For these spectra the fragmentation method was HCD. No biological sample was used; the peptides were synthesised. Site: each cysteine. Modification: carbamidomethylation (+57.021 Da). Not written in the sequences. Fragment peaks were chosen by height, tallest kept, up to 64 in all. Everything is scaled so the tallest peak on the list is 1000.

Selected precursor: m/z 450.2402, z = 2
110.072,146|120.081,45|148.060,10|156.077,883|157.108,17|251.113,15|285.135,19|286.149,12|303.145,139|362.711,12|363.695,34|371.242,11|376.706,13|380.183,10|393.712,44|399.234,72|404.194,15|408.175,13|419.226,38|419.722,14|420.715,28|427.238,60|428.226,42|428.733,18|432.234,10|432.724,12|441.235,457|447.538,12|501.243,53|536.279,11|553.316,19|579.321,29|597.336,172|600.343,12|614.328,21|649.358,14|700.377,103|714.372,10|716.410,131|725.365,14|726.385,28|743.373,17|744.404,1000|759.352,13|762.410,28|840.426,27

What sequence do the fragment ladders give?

The precursor has m/z 450.2402 and charge 2+, which gives a neutral mass of 898.466 Da.

Series: y; read from: C-terminus; start: water plus a proton (19.018):
y1 156.077: +137.059 = H
y2 303.145: +147.068 = F
y3 404.194: +101.049 = T
y4 501.243: +97.049 = P
y5 614.328: +113.085 = L/I
y6 743.373: +129.045 = E
How far from the last y ion to MH+? 156.10 = R

b ladder from the N-terminus, baseline proton = 1.007:
b2 286.149: +285.142 = a gap, perhaps E + R, or V + W
b3 399.234: +113.085 = L/I
b5 597.336: +198.102 = a gap, perhaps P + T
b6 744.404: +147.068 = F
Gap between the last b ion and the whole peptide (MH+, less water): 137.06 = H

RELPTFH matches; calculated mass 898.466 Da. Telling L from I takes more than these masses.

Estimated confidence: 0.99
Peak labels:
110.072	imm(H)
120.081	imm(F)
156.077	y1
285.135	y2-H2O
286.149	b2
303.145	y2
363.695	b6-H2O++
371.242	a3
399.234	b3
404.194	y3
441.235	prec-H2O++
501.243	y4
579.321	b5-H2O
597.336	b5
614.328	y5
716.410	a6
725.365	y6-H2O
726.385	b6-H2O
743.373	y6
744.404	b6